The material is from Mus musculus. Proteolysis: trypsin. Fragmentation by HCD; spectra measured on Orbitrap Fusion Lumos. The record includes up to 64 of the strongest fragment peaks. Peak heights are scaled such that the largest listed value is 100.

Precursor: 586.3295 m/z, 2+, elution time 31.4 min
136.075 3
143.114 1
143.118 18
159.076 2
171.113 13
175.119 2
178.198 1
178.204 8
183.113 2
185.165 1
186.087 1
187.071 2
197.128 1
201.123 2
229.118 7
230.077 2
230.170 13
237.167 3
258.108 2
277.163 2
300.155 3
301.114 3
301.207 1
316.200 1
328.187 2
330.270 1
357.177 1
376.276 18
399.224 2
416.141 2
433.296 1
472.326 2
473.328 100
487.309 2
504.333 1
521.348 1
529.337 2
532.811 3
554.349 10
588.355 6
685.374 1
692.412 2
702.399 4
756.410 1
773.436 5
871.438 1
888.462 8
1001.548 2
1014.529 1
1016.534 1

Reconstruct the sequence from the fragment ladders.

Precursor m/z = 586.3295, charge = 2+, neutral mass = 1170.644 Da.

y fragments, read from the C-terminus, starting with one water and one proton (19.018):
y1 376.276: +357.258 = K(+229.16)
y2 473.328: +97.052 = P
y3 588.355: +115.027 = D
y4 702.399: +114.044 = N
y5 773.436: +71.037 = A
y6 888.462: +115.026 = D
y7 1001.548: +113.086 = L/I
From the final y ion to the full peptide (MH+): 170.10 = maybe A + V, or G + L/I; order not shown

b series, reading in from the N-terminus, initial value a proton (1.007):
b2 171.113: +170.106 = maybe A + V, or G + L/I; order not shown
b4 399.224: +228.111 = maybe D + L/I, or E + V, or M + P; order not shown

What the steps support is [170.106]LDANDPK[TMT6plex]; they leave the rest open. I and L are not distinguished.

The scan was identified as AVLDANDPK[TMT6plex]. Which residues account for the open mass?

The gap of 170.106 is AV, calculated 170.106.
Calculated mass 1170.645 Da; observed 1170.644 Da.

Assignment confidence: 99%
Ion assignments:
| m/z | ion |
|---|---|
| 143.118 | a2 |
| 159.076 | int DA-CO |
| 171.113 | b2 |
| 186.087 | int AN |
| 187.071 | int DA |
| 201.123 | int LD-CO |
| 229.118 | int LD |
| 230.077 | int ND |
| 230.170 | whole tag |
| 300.155 | int LDA |
| 301.114 | int DAN |
| 328.187 | int VLD |
| 376.276 | y1 |
| 399.224 | b4 |
| 416.141 | int DAND |
| 473.328 | y2 |
| 588.355 | y3 |
| 685.374 | y4-NH3 |
| 702.399 | y4 |
| 756.410 | y5-NH3 |
| 773.436 | y5 |
| 871.438 | y6-NH3 |
| 888.462 | y6 |
| 1001.548 | y7 |